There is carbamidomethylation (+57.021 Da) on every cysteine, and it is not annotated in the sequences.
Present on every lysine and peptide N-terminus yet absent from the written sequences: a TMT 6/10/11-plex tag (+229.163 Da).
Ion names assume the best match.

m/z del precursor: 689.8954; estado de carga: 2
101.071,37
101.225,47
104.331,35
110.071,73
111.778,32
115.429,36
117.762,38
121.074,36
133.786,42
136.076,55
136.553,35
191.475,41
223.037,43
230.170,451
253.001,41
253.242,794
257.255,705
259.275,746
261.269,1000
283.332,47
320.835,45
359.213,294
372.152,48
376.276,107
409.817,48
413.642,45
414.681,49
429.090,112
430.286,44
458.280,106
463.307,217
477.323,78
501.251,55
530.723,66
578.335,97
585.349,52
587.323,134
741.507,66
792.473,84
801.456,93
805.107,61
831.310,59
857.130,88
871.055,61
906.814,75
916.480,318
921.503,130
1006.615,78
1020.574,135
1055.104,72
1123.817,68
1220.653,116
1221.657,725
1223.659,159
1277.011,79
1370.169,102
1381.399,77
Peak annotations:
376.276  y1
463.307  y2
578.335  y3
792.473  y5
921.503  y6
1020.574  y7
359.213  b1
458.280  b2
587.323  b3
801.456  b5
916.480  b6
430.286  a2
230.170  intact tag
Leading candidate: EVETLDSK - 98%
Modifications: only the fixed ones; Elemental formula: C54[13C]8H105N11[15N]2O21; Monoisotopic mass: 1377.7757 Da; Precursor error: +0.4 ppm; Intensity explained: 26%; Bonds covered: 6 of 7; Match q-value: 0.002; Precursor neutral mass: 1377.776 Da

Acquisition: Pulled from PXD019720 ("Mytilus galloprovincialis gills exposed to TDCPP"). The sample under study is from Mytilus galloprovincialis. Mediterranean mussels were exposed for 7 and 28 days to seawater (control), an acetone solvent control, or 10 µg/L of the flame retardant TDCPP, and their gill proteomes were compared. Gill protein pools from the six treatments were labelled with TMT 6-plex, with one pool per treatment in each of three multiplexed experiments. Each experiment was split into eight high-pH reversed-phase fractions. Experimental condition: run type: fraction series; material: gills; mixed conditions: control, solvent control (acetone) and TDCPP 10 µg/L at 7 and 28 days; extract: high pH reversed-phase peptide fraction; fraction: fraction 2. Proteolysis was carried out with trypsin. The peptides were measured on LTQ Orbitrap Elite.